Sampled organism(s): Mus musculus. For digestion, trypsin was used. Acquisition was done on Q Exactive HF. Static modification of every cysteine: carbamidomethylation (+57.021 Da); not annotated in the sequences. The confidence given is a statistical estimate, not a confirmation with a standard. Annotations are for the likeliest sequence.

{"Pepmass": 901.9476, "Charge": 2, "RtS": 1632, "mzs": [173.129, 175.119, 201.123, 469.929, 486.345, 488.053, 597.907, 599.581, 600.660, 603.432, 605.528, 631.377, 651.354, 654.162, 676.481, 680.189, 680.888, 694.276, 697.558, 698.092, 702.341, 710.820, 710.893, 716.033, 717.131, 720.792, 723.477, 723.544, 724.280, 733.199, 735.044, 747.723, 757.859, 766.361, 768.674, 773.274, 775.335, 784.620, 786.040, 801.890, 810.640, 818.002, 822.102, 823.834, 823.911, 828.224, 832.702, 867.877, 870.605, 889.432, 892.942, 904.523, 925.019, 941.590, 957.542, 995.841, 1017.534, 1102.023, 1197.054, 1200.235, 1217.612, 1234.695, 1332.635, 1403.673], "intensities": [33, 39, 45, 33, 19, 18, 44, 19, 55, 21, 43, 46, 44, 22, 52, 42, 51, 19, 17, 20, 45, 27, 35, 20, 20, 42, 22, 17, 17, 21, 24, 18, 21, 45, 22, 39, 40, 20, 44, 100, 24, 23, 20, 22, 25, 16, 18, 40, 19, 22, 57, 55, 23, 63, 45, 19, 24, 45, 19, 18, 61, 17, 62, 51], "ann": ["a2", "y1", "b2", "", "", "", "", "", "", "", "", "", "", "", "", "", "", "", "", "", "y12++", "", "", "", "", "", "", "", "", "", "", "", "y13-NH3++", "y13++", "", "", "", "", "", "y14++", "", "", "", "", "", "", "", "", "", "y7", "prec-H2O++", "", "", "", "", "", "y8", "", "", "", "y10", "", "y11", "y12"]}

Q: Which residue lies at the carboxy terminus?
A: R, that is, arginine.

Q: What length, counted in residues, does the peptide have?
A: A total of 16 residues.

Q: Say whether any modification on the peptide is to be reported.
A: No modification to report.

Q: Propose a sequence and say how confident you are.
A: SLAQADAEKQKEEAER (confidence 99%)

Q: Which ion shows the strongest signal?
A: The ion at m/z 801.890 is y14++, corresponding to the last 14 residues (AQADAEKQKEEAER), charge 2+.

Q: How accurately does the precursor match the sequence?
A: The m/z calculates to 901.9476, so the error is 0.0 ppm.

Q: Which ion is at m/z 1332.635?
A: m/z 1332.635 corresponds to y11, i.e. the last 11 residues (DAEKQKEEAER), charge 1+.

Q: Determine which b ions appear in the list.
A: b2.